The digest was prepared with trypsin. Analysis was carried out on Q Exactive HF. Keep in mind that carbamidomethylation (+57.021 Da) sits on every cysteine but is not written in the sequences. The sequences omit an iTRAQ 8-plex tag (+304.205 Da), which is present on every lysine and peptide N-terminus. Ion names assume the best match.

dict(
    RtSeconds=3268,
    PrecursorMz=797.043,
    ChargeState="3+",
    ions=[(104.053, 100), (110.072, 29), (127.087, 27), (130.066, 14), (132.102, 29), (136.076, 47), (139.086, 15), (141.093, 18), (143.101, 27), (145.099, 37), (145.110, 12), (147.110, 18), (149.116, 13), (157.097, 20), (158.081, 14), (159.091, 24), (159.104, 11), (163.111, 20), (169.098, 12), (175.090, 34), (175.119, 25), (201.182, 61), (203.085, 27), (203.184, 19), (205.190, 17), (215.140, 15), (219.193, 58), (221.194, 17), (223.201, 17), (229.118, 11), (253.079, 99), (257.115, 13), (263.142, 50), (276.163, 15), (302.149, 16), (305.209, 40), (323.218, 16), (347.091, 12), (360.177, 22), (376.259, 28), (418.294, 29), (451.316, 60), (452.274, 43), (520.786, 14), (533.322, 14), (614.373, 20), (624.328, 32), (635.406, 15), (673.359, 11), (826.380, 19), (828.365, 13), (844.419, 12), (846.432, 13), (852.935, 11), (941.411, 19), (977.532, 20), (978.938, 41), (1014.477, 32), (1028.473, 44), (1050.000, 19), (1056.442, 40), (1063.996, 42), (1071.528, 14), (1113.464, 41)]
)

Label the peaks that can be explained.
132.10 → y1
263.14 → y2
977.53 → y9
452.27 → b1
624.33 → b3
826.38 → b5
941.41 → b6
1056.44 → b7
1113.46 → b8
828.37 → b13++
978.94 → b16++
1028.47 → b17++
1064.00 → b18++
302.15 → PFG internal
104.05 → imm. M

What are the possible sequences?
{"FGDSDDDGPAMSRPFGVAML": 0.99}

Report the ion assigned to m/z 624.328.
The peak at m/z 624.328 is assigned to b3, which represents the first 3 residues (FGD), charge 1+.